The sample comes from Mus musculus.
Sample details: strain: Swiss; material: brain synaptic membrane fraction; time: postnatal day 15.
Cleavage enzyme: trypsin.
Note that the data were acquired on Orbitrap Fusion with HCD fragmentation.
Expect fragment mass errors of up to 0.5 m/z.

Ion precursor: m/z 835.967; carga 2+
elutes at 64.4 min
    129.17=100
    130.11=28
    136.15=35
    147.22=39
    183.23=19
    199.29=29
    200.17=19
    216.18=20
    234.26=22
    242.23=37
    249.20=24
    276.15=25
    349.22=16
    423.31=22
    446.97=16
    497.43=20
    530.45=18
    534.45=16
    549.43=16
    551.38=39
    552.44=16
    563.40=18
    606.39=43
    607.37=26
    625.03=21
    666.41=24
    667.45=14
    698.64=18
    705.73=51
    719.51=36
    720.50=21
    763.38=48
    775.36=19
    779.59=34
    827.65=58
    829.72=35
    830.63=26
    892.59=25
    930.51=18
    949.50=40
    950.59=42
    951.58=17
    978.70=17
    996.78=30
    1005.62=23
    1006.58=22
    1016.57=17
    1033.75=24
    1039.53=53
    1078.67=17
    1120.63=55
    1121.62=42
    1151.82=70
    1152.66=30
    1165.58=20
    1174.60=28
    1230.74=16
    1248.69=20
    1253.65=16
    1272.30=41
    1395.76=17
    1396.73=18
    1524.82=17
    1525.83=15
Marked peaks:
147.22,y_1 +K
276.15,y_2 +E
423.31,y_3 +F
551.38,y_4 +Q
666.41,y_5 +D
1174.60,y_10
497.43,b_4
1005.62,b_9
1120.63,b_10 +D
1248.69,b_11 +Q
625.03,b_11 2+
1395.76,b_12 +F
698.64,b_12 2+
1524.82,b_13 +E
129.17,y_1-H2O
1230.74,b_11-H2O
446.97,y_7 2+ or b_8 2+
779.59,b_7 or y_6
892.59,y_7 or b_8
552.44,y_4 isotope
1121.62,b_10 isotope
1396.73,b_12 isotope
1525.83,b_13 isotope
Proposed peptide: INRLPANLLDQFEK
Posterior probability: 99%
Chemical formula: C75H123N21O22
Share of listed intensity explained: 36%
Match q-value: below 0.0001
Precursor neutral mass: 1669.919 Da